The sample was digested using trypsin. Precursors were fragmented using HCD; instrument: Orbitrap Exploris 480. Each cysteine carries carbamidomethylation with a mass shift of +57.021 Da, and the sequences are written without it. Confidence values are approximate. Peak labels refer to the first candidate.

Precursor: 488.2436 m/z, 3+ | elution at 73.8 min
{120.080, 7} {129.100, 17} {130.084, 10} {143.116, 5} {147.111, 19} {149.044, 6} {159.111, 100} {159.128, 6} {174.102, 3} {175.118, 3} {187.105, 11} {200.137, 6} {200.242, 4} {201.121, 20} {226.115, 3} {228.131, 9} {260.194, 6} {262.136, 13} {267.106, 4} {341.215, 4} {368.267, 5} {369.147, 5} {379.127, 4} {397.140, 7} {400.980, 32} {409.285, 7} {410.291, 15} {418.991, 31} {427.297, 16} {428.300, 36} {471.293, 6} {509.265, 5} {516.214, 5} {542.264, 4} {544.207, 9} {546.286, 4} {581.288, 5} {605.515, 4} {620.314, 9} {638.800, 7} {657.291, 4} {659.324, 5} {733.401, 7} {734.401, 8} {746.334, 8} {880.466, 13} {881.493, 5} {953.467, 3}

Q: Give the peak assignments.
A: y1 = 147.11; y2 = 262.14; y6 = 620.31; y7 = 733.40; y8 = 880.47; y9^2 = 509.27; y11^2 = 581.29; y12^2 = 638.80; b2 = 187.11; y1-H2O = 129.10; y1-NH3 = 130.08; a2 = 159.11; DGSH internal = 397.14; imm. F = 120.08

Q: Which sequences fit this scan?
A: SVDGSHFITGSLDK 99%

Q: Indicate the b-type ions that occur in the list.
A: b2.

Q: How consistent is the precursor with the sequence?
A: Calculation gives m/z 488.2439, hence an error of -0.7 ppm.

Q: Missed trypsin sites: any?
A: It has none.